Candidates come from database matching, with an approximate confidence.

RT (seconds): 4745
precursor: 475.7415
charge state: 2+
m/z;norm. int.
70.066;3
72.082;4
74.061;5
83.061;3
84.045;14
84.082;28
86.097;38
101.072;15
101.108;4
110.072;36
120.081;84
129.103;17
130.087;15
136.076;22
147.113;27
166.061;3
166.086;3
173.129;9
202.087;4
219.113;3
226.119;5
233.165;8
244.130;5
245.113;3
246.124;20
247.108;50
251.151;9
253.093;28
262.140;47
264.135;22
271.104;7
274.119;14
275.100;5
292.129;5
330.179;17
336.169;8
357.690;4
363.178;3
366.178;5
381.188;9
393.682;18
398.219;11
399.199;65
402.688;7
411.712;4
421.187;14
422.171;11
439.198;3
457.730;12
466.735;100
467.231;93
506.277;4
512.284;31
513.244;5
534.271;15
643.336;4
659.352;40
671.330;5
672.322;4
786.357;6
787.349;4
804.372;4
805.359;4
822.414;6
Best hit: QYFIHDK (prob. 99%)
PTMs: none
Molecular formula: C45H63N11O12
Monoisotopic mass: 949.4658 Da
Mass error: +2.8 ppm
Intensity explained: 85%
Backbone bonds with an ion: 6 of 6
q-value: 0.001
Taxon: Saccharomyces cerevisiae
Observed mass: 949.468 Da
Specificity: one end was not made by the enzyme
Assigned peaks:
* 147.113 = y1
* 262.140 = y2
* 399.199 = y3
* 512.284 = y4
* 659.352 = y5
* 330.179 = y5 2+
* 822.414 = y6
* 411.712 = y6 2+
* 292.129 = b2
* 439.198 = b3
* 804.372 = b6
* 402.688 = b6 2+
* 129.103 = y1-H2O
* 130.087 = y1-NH3
* 244.130 = y2-H2O
* 245.113 = y2-NH3
* 381.188 = y3-H2O
* 274.119 = b2-H2O
* 275.100 = b2-NH3
* 421.187 = b3-H2O
* 422.171 = b3-NH3
* 534.271 = b4-H2O
* 671.330 = b5-H2O
* 672.322 = b5-NH3
* 336.169 = b5-H2O 2+
* 786.357 = b6-H2O
* 787.349 = b6-NH3
* 393.682 = b6-H2O 2+
* 101.072 = a1
* 264.135 = a2
* 466.735 = prec-H2O 2+
* 467.231 = prec-NH3 2+
* 251.151 = internal IH
* 253.093 = internal HD
* 366.178 = internal IHD
* 398.219 = internal FIH
* 513.244 = internal FIHD
* 84.045 = imm(Q-NH3)
* 84.082 = imm(K-NH3)
* 86.097 = imm(L/I)
* 101.108 = imm(K)
* 110.072 = imm(H)
* 120.081 = imm(F)
* 136.076 = imm(Y)

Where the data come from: The sample under study is from Saccharomyces cerevisiae. Conditions of this sample: treatment: anti-FLAG pull-down (bait Xrn1-FLAG); extract: SDS-PAGE in-gel tryptic digest. Digestion: trypsin. Acquired on Q Exactive with HCD.